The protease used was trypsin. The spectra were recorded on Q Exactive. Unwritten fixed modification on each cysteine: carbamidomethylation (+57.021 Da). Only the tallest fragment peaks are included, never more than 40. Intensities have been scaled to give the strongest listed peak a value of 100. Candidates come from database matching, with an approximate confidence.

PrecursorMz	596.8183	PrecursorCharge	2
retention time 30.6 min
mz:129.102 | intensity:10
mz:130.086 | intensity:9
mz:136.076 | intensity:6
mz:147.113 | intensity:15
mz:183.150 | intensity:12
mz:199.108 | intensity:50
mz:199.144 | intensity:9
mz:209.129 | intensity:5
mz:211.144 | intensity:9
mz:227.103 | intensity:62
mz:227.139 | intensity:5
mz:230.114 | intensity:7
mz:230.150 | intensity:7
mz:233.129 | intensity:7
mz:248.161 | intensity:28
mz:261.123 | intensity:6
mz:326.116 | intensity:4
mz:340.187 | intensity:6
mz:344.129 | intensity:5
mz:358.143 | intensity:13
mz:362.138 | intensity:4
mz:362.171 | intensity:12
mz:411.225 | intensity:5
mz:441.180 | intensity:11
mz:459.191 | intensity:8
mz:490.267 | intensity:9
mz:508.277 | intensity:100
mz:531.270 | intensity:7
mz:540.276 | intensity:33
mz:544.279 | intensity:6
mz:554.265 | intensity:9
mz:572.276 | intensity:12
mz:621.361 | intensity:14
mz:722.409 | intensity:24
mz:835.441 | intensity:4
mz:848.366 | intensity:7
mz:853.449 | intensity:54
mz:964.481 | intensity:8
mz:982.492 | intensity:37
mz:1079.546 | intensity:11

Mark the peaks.
129.102 is y1-H2O, 130.086 is y1-NH3, 136.076 is imm. Y, 147.113 is y1, 183.150 is a2, 199.108 is int PE-CO, 211.144 is b2, 227.103 is int PE, 230.150 is y2-H2O, 233.129 is int PY-CO, 248.161 is y2, 261.123 is int PY, 340.187 is b3, 344.129 is int EMT-H2O, 358.143 is int PEM, 362.138 is int EMT, 362.171 is int PYT, 411.225 is y3, 459.191 is int PEMT, 490.267 is y4-H2O, 508.277 is y4, 531.270 is y9-H2O²⁺, 540.276 is y9²⁺, 544.279 is a5, 554.265 is b5-H2O, 572.276 is b5, 621.361 is y5, 722.409 is y6, 835.441 is y7-H2O, 853.449 is y7, 964.481 is y8-H2O, 982.492 is y8, 1079.546 is y9

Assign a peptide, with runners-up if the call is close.
IPEMTLPYTK
Confidence: confident
Alternatives: n/a

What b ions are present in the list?
b2, b3 and b5.

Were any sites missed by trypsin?
No missed sites.

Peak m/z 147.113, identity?
For m/z 147.113, the assignment is y1: the last residue (K), charge 1+.

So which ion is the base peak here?
m/z 508.277 is due to y4, that is, the last 4 residues (PYTK), charge 1+.